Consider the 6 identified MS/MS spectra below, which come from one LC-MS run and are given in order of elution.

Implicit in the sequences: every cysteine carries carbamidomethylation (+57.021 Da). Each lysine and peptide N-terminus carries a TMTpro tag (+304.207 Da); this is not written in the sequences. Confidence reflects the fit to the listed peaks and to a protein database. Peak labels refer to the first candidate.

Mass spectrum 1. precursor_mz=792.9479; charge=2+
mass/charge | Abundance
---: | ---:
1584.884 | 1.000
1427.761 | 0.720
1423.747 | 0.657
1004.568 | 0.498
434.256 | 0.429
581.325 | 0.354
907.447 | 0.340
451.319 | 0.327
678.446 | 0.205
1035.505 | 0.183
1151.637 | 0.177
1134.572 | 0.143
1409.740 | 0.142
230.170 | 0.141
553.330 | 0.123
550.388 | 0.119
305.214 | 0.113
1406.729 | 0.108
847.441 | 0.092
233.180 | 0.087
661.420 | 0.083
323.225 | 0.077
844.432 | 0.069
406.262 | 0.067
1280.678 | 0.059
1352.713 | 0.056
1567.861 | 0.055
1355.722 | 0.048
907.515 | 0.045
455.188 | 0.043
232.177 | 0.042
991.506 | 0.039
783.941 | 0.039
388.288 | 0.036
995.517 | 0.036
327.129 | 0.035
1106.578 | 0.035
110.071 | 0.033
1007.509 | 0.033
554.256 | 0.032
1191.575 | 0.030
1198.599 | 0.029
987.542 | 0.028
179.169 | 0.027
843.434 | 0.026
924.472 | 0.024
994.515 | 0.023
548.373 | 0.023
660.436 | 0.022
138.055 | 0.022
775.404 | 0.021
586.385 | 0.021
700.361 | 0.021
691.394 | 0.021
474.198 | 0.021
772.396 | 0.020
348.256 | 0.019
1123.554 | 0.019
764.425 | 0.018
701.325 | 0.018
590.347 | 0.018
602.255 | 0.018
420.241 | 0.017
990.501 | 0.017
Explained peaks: {"451.319": "y1", "550.388": "y2", "678.446": "y3", "907.515": "y5", "1004.568": "y6", "1151.637": "y7", "434.256": "b1", "581.325": "b2", "907.447": "b5", "1035.505": "b6", "1134.572": "b7", "660.436": "y3-H2O", "661.420": "y3-NH3", "987.542": "y6-NH3", "406.262": "a1", "553.330": "a2", "1007.509": "a6", "1106.578": "a7", "783.941": "precursor-H2O²⁺", "1584.884": "precursor", "327.129": "internal PND", "455.188": "internal PNDQ", "474.198": "internal FPND", "554.256": "internal PNDQV", "305.214": "intact tag"}
Candidates, best first: {"EFPNDQVK": "near certain, 99%"}
Bonds covered: 6 of 7; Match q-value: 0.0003; From protein: F-box protein 44 (Fbxo44, D4A6R1); Protein positions: 206-213

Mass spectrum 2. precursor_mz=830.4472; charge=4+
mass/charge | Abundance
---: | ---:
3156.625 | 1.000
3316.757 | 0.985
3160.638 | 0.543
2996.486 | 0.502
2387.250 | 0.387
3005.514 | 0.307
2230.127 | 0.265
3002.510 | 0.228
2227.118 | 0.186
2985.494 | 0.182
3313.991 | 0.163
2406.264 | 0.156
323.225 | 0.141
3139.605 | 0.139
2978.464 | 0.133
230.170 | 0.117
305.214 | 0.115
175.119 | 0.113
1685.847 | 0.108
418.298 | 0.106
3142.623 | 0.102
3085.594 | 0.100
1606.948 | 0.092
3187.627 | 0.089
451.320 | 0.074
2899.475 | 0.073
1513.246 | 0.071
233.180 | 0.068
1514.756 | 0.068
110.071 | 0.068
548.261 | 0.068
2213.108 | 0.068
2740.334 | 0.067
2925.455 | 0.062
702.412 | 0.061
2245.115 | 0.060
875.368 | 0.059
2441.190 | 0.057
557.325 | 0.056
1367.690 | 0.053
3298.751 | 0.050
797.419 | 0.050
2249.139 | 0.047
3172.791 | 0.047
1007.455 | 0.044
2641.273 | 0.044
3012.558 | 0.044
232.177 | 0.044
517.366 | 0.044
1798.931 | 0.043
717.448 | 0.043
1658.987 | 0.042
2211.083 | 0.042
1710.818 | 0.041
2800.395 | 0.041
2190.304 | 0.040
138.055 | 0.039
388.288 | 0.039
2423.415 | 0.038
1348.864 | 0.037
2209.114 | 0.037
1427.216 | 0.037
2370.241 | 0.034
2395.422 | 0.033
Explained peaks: {"175.119": "y1", "548.261": "y5", "1367.690": "y9", "418.298": "b1", "517.366": "b2", "717.448": "b4", "305.214": "intact tag"}
Candidates, best first: {"LVAESLKEESQEEEKEAAACR": "very likely, 90%"}
Bonds covered: 6 of 20; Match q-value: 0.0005; From protein: Anoctamin (Ano10, A0ABK0LE79); Protein positions: 798-818

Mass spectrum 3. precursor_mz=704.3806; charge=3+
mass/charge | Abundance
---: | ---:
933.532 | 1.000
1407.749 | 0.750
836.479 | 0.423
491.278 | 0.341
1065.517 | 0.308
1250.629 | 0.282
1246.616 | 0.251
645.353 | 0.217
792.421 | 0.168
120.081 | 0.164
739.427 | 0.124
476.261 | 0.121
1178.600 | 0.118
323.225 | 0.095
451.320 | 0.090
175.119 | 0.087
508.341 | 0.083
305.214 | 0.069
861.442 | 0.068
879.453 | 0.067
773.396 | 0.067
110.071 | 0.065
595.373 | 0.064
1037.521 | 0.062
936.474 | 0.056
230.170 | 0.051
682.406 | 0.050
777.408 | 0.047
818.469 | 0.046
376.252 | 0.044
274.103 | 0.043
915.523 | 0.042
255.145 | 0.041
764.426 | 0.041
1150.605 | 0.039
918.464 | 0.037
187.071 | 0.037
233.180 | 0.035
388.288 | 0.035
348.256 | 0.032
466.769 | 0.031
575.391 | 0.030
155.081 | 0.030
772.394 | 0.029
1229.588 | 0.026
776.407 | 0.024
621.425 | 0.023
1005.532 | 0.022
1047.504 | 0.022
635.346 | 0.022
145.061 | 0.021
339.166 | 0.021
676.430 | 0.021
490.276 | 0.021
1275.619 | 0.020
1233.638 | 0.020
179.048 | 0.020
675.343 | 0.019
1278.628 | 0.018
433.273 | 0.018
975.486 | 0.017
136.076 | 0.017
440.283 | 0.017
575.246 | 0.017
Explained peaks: {"451.320": "y1", "508.341": "y2", "595.373": "y3", "682.406": "y4", "739.427": "y5", "836.479": "y6", "933.532": "y7", "376.252": "b1", "491.278": "b2", "645.353": "b4", "792.421": "b5", "879.453": "b6", "936.474": "b7", "1065.517": "b8", "1178.600": "b9", "818.469": "y6-H2O", "915.523": "y7-H2O", "861.442": "b6-H2O", "918.464": "b7-H2O", "1047.504": "b8-H2O", "348.256": "a1", "764.426": "a5", "1037.521": "a8", "1150.605": "a9", "145.061": "internal SG", "155.081": "internal PG", "187.071": "internal GE", "274.103": "internal SGE", "339.166": "internal PPGS", "575.246": "internal PGFSGE", "120.081": "F immonium", "305.214": "intact tag"}
Candidates, best first: {"ADPGFSGELPPGSSGK": "near certain, 99%"}
Bonds covered: 14 of 15; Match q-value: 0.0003; From protein: G protein-regulated inducer of neurite outgrowth 1 (Gprin1, A0A8I6AJM0); Protein positions: 233-248

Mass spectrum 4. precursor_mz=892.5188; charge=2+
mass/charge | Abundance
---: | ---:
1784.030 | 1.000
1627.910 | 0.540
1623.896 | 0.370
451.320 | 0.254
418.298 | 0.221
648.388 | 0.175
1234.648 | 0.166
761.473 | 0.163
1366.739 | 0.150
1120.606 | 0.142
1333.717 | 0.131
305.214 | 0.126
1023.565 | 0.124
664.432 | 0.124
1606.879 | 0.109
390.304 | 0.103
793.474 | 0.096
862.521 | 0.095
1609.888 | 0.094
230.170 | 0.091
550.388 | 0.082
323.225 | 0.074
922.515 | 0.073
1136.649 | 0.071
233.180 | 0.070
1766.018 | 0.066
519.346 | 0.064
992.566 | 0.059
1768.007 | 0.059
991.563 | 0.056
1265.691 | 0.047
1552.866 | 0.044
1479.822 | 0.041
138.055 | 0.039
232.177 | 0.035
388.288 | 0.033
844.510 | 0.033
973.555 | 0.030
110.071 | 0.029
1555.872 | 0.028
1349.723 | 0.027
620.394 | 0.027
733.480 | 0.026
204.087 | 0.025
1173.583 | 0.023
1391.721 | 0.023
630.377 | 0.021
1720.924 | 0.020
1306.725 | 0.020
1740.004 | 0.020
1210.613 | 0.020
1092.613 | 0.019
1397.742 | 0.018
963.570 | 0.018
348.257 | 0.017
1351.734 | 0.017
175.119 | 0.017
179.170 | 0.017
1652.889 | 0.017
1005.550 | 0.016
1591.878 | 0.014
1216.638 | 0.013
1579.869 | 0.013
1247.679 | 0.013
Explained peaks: {"451.320": "y1", "550.388": "y2", "664.432": "y3", "793.474": "y4", "922.515": "y5", "1023.565": "y6", "1136.649": "y7", "1265.691": "y8", "1366.739": "y9", "418.298": "b1", "519.346": "b2", "648.388": "b3", "761.473": "b4", "862.521": "b5", "991.563": "b6", "1120.606": "b7", "1234.648": "b8", "1333.717": "b9", "1005.550": "y6-H2O", "1247.679": "y8-H2O", "1349.723": "y9-NH3", "630.377": "b3-H2O", "844.510": "b5-H2O", "973.555": "b6-H2O", "1216.638": "b8-H2O", "390.304": "a1", "620.394": "a3", "733.480": "a4", "963.570": "a6", "1092.613": "a7", "1784.030": "precursor", "305.214": "intact tag", "992.566": "b6 13C"}
Candidates, best first: {"ITELTEENVK": "near certain, 99%"}
Bonds covered: 9 of 9; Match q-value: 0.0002; From protein: DNA-directed RNA polymerase II subunit RPB3 (Polr2c, A0A8I6G683); Protein positions: 11-20

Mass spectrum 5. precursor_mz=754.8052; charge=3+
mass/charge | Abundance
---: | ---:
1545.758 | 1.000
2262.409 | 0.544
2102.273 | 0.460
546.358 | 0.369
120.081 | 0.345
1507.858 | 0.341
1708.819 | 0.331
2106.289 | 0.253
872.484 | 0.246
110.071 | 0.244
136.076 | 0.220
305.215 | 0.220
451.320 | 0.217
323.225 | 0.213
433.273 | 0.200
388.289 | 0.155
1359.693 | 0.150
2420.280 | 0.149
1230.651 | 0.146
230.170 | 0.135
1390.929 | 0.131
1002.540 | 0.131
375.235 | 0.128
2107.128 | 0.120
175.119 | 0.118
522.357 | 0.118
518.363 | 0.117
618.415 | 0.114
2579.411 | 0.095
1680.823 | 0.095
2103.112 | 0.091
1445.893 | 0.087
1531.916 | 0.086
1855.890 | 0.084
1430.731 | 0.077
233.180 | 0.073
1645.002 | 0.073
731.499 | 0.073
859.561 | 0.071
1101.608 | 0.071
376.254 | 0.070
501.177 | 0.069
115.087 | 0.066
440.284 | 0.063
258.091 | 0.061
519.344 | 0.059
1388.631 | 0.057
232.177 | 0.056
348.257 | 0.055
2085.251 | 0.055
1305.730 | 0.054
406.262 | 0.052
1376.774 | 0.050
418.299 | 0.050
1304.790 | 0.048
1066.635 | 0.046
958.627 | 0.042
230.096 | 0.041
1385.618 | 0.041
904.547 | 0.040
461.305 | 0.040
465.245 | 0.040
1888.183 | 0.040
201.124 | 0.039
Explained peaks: {"175.119": "y1", "375.235": "y3", "872.484": "y8", "1304.790": "y9", "1531.916": "y11", "1645.002": "y12", "406.262": "b1", "519.344": "b2", "618.415": "b3", "731.499": "b4", "859.561": "b5", "958.627": "b6", "1390.929": "b7", "1888.183": "b12", "2262.409": "precursor", "305.215": "intact tag"}
Candidates, best first: {"TLVIQVKPLTADSIR": "very likely, 90%"}
Bonds covered: 9 of 14; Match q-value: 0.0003; From protein: Leucine-rich repeat transmembrane protein FLRT1 (Flrt1, D4AC39); Protein positions: 438-452

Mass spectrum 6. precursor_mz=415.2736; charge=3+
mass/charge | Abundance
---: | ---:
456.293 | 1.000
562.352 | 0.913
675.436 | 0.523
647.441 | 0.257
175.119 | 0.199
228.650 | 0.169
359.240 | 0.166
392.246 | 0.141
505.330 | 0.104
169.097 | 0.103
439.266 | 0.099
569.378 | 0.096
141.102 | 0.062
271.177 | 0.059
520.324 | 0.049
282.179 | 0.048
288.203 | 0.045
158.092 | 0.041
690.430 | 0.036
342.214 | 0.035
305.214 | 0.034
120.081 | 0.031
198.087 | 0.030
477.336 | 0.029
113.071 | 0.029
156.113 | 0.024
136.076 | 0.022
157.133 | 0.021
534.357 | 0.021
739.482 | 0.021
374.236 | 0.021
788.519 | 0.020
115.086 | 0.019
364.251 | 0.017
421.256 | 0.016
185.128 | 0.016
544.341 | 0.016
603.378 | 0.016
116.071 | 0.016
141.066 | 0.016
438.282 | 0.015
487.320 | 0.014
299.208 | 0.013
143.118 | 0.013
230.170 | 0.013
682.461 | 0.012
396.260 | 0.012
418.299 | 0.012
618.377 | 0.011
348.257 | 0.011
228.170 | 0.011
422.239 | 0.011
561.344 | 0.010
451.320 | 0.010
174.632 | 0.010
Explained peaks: {"175.119": "y1", "288.203": "y2", "359.240": "y3", "456.293": "y4", "228.650": "y4²⁺", "569.378": "y5", "682.461": "y6", "739.482": "y7", "392.246": "b1", "505.330": "b2", "562.352": "b3", "675.436": "b4", "788.519": "b5", "158.092": "y1-NH3", "271.177": "y2-NH3", "342.214": "y3-NH3", "438.282": "y4-H2O", "439.266": "y4-NH3", "487.320": "b2-H2O", "544.341": "b3-H2O", "364.251": "a1", "477.336": "a2", "534.357": "a3", "647.441": "a4", "141.102": "internal PA-CO", "157.133": "internal AL-CO", "169.097": "internal PA", "185.128": "internal AL", "282.179": "internal LPA", "305.214": "intact tag"}
Candidates, best first: {"SLGLLPALR": "near certain, 99%"}
Bonds covered: 8 of 8; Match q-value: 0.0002; From protein: Phosphatidylinositol 4,5-bisphosphate 5-phosphatase A (Inpp5j, Q9JMC1); Protein positions: 952-960

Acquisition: The material is from Rattus norvegicus. The sample: material: hippocampus; time: aged (70 weeks old at start); tmt mix: ethanol gavage and water gavage rats; fraction: 21. Digestion protease: trypsin. Acquisition was done on Q Exactive HF.